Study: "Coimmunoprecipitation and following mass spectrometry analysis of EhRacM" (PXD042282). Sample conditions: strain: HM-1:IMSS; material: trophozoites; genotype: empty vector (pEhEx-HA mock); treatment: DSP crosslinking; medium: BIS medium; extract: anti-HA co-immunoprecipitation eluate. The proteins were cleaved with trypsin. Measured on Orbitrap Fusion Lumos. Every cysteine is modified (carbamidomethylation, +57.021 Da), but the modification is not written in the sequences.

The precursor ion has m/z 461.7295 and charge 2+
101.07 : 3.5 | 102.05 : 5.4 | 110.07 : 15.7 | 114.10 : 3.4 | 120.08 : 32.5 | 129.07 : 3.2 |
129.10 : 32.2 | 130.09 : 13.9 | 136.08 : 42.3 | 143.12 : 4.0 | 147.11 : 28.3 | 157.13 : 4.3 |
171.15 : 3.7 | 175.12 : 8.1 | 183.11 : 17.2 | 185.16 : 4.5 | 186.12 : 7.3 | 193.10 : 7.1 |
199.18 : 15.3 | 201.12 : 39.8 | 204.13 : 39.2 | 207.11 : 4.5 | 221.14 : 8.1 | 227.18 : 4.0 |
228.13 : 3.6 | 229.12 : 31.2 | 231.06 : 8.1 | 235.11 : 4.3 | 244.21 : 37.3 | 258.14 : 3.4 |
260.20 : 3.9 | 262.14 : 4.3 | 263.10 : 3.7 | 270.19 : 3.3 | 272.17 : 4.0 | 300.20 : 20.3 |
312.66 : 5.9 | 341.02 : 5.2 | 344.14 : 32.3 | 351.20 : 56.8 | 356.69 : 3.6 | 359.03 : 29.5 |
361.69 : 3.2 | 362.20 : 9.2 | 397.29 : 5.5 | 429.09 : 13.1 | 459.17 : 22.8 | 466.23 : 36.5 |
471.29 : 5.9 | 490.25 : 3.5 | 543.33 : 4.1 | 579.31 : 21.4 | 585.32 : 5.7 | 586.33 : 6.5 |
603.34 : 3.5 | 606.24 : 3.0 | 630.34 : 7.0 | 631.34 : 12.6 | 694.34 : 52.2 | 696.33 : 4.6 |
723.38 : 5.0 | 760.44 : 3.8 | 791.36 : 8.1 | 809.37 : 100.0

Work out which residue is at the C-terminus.
Lysine, symbol K.

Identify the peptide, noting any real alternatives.
IDDIDFGK [99%]

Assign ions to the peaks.
imm(F) = 120.08, y(1)-18 = 129.10, y(1)-17 = 130.09, y(1) = 147.11, y(2)-18 = 186.12, a(2) = 201.12, y(2) = 204.13, b(2) = 229.12, internal-DD = 231.06, internal-DF-28 = 235.11, internal-DF = 263.10, b(3) = 344.14, y(3) = 351.20, internal-DDID = 459.17, y(4) = 466.23, y(5) = 579.31, y(6) = 694.34, y(7)-18 = 791.36, y(7) = 809.37

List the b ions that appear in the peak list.
b2 and b3.

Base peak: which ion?
That's y(7) at m/z 809.37, in other words the last 7 residues (DDIDFGK), charge 1+.

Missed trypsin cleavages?
Missed cleavages: none.